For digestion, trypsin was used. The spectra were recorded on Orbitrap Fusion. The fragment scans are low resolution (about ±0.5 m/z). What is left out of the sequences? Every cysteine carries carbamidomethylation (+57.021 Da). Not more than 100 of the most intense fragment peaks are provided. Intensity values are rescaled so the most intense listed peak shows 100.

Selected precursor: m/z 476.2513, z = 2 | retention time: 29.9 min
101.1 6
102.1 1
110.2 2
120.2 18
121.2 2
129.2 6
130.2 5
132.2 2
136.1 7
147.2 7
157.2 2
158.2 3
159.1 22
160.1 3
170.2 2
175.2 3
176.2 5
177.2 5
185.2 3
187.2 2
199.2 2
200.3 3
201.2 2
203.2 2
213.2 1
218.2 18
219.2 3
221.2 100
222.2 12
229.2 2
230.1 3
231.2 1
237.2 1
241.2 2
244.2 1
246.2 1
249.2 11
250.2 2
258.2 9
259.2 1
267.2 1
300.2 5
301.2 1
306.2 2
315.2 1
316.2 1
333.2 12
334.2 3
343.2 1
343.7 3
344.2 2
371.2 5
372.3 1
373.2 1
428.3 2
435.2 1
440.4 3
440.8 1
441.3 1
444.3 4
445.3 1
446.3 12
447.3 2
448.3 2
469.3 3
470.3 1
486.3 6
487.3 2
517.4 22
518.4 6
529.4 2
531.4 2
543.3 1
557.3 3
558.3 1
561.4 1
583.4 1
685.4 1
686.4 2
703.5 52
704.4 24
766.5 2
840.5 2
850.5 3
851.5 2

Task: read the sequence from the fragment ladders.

For the precursor at m/z 476.2513 in charge state 2+, the neutral mass is 950.488 Da.

With water plus a proton (19.018) as the starting point, the y ladder from the C-terminus reads:
y1 147.2: +128.2 = K/Q
y2 218.2: +71.0 = A
y3 333.2: +115.0 = D
y4 446.3: +113.1 = L/I
y5 517.4: +71.1 = A
y6 703.5: +186.1 = W
y7 850.5: +147.0 = F
Going from the last y ion to the whole peptide (MH+): 101.0 = T

The match is the peptide TFWALDAK. Its calculated mass is 950.486 Da. These steps cannot tell L from I or K from Q.

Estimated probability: 0.99
Peak identities:
ion	m/z
y1	147.2
y2	218.2
y3	333.2
y4	446.3
y5	517.4
y6	703.5
y7	850.5
b2	249.2
y1-H2O	129.2
y2-H2O	200.3
y6-NH3	686.4
a2	221.2
imm F	120.2
imm W	159.1
y4 13C	447.3
y5 13C	518.4
y6 13C	704.4
y7 13C	851.5